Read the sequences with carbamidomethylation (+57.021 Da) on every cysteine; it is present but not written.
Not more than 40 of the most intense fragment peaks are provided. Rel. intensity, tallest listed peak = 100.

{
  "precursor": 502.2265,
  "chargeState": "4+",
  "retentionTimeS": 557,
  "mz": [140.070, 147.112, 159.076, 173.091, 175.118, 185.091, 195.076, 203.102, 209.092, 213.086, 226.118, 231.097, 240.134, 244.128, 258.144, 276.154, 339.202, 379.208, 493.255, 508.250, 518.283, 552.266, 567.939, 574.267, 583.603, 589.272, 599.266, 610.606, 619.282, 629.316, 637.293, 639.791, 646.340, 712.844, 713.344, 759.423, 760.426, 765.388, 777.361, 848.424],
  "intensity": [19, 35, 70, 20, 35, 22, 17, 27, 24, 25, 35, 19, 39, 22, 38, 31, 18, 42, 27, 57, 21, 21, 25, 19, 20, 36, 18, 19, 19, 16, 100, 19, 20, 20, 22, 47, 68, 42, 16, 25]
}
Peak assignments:
- 159.076: b2
- 175.118: y1
- 379.208: y3
- 508.250: y4
- 619.282: y5-H2O
- 637.293: y5
- 765.388: y6
- 848.424: y7-CH4SO
Call: SAETEKEM[Oxidation]ATM[Oxidation]KEEFGR
ID confidence: good
Theoretical neutral mass: 2004.8769 Da | Precursor mass error: +0.0 ppm | Cleavages seen: 6 of 16 | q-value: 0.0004 | Source protein: Myosin-7 (Myh7, Q91Z83) | Position in protein: 842-858 | Organism: Mus musculus | Precursor neutral mass: 2004.877 Da | Residues whose order the peaks leave open: S1-A2, E3-M11, F15-G16

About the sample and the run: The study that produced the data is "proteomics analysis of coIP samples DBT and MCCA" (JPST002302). Species of origin: Mus musculus. Experimental condition: genotype: wild type; treatment: anti-MCCA antibody pull-down. Cleaved with trypsin. Which instrument and fragmentation? Q Exactive and HCD.